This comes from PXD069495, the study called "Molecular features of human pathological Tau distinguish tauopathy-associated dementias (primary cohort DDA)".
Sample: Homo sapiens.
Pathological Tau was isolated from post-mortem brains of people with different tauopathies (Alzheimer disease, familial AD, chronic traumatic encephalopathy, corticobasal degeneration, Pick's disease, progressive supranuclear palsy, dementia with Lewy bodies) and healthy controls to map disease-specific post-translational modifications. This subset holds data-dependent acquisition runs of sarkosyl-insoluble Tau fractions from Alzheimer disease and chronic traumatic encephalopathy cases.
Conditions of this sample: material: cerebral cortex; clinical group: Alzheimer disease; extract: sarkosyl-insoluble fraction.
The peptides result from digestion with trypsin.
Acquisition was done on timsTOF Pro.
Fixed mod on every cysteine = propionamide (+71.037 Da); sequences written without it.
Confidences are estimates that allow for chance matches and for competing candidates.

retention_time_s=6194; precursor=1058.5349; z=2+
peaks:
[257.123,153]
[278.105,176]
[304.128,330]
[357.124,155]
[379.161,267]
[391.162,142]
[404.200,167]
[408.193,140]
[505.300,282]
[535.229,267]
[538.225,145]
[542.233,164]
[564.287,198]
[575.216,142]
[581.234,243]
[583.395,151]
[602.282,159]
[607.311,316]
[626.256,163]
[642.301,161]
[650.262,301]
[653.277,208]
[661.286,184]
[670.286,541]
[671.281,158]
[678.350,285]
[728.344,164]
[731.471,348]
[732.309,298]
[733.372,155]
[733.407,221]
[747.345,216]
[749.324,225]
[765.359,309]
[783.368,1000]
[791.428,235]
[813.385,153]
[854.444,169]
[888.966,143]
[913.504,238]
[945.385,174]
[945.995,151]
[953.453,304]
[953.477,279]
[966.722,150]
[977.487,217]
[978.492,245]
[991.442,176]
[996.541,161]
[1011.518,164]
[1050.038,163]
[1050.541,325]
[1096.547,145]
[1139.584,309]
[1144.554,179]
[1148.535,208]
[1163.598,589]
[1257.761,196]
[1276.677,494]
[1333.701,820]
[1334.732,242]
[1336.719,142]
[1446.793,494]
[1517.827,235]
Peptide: GYTSW(kyn)AIGLSVADLAESIMK, 90%
Mods: oxidation to kynurenine on W5
Calculated monoisotopic mass: 2115.0558 Da
Bonds covered: 10 of 19
Protein match: L-lactate dehydrogenase A chain (LDHA, P00338)
Residues: 246-265
Species: Homo sapiens
Measured neutral mass: 2115.055 Da
Interpreted peaks: 607.311 is y5+, 678.350 is y6+, 791.428 is y7+, 977.487 is y9+, 1163.598 is y11+, 1276.677 is y12+, 1333.701 is y13+, 1446.793 is y14+, 1517.827 is y15+, 854.444 is y16++, 670.286 is b6+, 783.368 is b7+, 953.477 is b9+, 1139.584 is b11+, 888.966 is y17-H2O++, 304.128 is b3-H2O+, 391.162 is b4-H2O+, 581.234 is b5-H2O+, 765.359 is b7-H2O+, 1050.038 is parent-NH3++, 379.161 is TSW(kyn) internal, 978.492 is y9+ 13C, 1050.541 is parent-NH3++ 13C